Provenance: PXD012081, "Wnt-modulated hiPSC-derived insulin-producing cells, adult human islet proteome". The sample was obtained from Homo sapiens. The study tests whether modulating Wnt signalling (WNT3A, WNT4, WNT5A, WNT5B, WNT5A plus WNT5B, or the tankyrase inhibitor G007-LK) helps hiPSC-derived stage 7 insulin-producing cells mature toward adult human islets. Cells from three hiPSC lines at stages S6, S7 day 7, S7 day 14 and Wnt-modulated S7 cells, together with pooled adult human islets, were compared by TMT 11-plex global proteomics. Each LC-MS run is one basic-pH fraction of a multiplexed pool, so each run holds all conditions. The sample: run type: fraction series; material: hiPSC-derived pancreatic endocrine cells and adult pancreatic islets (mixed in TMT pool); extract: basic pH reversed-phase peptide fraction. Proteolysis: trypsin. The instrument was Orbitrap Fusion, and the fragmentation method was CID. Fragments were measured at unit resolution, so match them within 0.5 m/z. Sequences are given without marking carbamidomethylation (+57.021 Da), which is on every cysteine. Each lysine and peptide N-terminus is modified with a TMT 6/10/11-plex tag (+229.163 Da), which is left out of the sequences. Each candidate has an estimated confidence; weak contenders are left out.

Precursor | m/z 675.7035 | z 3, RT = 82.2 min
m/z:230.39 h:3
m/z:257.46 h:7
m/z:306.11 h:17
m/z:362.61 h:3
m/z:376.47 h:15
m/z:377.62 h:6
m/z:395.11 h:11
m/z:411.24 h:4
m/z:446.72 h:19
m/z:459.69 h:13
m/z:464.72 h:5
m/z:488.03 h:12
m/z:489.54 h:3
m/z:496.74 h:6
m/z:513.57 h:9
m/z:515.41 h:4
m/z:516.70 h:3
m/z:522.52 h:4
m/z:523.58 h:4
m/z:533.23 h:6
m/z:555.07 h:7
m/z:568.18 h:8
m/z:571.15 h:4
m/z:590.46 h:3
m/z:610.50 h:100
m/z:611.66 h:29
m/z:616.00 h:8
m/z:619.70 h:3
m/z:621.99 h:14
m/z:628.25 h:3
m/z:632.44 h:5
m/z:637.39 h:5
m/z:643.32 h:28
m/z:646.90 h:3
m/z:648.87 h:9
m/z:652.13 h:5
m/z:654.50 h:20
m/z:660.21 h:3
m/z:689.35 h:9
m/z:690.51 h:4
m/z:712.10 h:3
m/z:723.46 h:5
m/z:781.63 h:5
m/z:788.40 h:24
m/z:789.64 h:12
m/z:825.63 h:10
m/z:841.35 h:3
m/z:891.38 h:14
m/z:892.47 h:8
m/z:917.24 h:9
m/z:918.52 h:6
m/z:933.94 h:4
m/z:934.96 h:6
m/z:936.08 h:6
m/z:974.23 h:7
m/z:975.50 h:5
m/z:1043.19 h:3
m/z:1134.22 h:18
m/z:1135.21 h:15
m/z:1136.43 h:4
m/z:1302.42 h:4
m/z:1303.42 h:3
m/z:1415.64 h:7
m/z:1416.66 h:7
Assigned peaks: 610.50 (y3), 611.66 (y3 iso1), 788.40 (b6), 446.72 (y6^2 or y10^3), 306.11 (y3^2), 376.47 (y1), 891.38 (y6), 488.03 (b8^2), 825.63 (b14^2), 513.57 (y2), 689.35 (b5), 917.24 (b7), 892.47 (y6 iso1), 555.07 (y8^2), 1415.64 (b12), 1416.66 (b12 iso1), 533.23 (a3), 377.62 (y1 iso1), 723.46 (y4), 632.44 (b4), 781.63 (y13^2), 1302.42 (b11), 690.51 (b5 iso1), 1303.42 (b11 iso1)
Ranked matches:
1. FSPAGVEGCPALPHK | near certain, 99%
Modified residues: only the fixed ones | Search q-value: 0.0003 | Protein: Alpha-aminoadipic semialdehyde synthase, mitochondrial (AASS, Q9UDR5) | Protein positions: 334-348 | Organism: Homo sapiens | Measured neutral mass: 2024.089 Da